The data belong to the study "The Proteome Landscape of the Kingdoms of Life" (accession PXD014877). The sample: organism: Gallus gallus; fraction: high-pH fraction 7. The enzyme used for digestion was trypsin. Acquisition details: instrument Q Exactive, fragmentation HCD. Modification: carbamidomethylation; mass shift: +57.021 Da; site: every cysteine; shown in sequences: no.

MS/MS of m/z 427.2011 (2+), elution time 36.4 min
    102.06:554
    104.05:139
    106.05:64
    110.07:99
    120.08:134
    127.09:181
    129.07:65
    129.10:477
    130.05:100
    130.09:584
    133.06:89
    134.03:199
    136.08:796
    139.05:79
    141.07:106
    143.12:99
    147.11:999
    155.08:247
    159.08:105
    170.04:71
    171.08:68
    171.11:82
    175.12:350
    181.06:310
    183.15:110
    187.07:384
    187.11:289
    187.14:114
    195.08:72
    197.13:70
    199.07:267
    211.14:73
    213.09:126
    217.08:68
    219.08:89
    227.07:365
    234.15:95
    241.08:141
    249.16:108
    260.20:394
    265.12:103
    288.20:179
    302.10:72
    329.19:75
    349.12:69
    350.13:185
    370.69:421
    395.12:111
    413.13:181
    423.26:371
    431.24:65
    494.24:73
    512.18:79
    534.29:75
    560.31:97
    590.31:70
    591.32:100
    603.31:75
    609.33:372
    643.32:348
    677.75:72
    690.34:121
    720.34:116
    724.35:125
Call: EDGEYLK [99%]
PTMs: none
Elemental formula: C37H56N8O15
Calculated monoisotopic mass: 852.3865 Da
Precursor mass error: +1.3 ppm
Intensity explained: 50%
Bonds covered: 6 of 6
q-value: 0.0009
Protein's organism: Gallus gallus
Order not shown by the fragments: none
Fragment annotation:
  102.06 a1
  129.10 y1-18
  130.09 y1-17
  136.08 imm(Y)
  147.11 y1
  159.08 int. GE-28
  187.07 int. GE
  217.08 a2
  227.07 b2-18
  260.20 y2
  302.10 b3
  350.13 int. GEY
  413.13 b4-18
  423.26 y3
  534.29 y4-18
  591.32 y5-18
  609.33 y5
  724.35 y6